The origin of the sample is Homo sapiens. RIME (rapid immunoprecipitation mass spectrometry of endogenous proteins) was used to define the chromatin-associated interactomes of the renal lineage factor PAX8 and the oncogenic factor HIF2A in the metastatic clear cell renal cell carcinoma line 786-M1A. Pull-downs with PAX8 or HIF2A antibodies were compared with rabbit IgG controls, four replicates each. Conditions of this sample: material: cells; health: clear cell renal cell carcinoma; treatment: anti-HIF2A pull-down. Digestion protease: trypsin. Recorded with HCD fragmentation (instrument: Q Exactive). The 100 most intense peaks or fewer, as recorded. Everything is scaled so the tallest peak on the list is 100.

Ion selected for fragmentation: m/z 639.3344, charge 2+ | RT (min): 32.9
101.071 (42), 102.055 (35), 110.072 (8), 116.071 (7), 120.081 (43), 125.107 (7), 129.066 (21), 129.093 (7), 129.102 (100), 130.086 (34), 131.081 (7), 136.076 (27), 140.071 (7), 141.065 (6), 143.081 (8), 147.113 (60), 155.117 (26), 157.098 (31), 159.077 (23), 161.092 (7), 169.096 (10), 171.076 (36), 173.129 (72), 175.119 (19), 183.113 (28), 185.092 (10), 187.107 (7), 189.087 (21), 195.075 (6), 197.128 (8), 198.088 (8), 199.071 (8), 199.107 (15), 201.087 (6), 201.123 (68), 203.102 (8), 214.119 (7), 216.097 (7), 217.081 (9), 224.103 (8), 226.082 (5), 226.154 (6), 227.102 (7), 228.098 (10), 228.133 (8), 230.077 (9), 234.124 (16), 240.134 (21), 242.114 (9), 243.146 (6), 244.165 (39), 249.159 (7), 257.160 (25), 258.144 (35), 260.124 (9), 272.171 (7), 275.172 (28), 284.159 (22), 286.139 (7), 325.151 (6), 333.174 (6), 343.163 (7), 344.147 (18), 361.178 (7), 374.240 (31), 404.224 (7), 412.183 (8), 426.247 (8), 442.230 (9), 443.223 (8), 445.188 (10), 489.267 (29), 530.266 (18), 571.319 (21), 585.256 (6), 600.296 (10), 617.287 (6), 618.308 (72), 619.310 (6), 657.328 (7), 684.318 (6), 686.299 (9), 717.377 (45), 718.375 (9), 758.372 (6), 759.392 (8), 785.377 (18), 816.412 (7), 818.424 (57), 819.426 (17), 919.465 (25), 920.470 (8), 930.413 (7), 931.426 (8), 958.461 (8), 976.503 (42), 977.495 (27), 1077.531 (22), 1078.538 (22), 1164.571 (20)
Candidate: LSTGTTVEDVQK
Confidence in the match: confident, 99%
Modified residues: none
Elemental formula: C53H92N14O22
Theoretical neutral mass: 1276.6511 Da
Precursor mass error: +2.5 ppm
Share of listed intensity explained: 64%
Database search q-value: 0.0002
Organism: Homo sapiens
Precursor neutral mass: 1276.654 Da
What each peak is: {"147.113": "y1", "275.172": "y2", "374.240": "y3", "489.267": "y4", "618.308": "y5", "717.377": "y6", "818.424": "y7", "919.465": "y8", "976.503": "y9", "1077.531": "y10", "1164.571": "y11", "201.123": "b2", "129.102": "y1-H2O", "130.086": "y1-NH3", "257.160": "y2-H2O", "258.144": "y2-NH3", "600.296": "y5-H2O", "530.266": "y10-H2O++", "183.113": "b2-H2O", "284.159": "b3-H2O", "442.230": "b5-H2O", "173.129": "a2", "131.081": "internal TG-CO", "141.065": "internal TG-H2O", "159.077": "internal TG", "161.092": "internal ST-CO", "171.076": "internal ST-H2O", "185.092": "internal TT-H2O", "189.087": "internal ST", "203.102": "internal TT", "228.133": "internal VQ", "242.114": "internal TGT-H2O", "260.124": "internal TGT", "343.163": "internal DVQ", "344.147": "internal VED", "101.071": "imm Q", "102.055": "imm E", "619.310": "y5 isotope", "718.375": "y6 isotope", "819.426": "y7 isotope", "920.470": "y8 isotope", "1078.538": "y10 isotope"}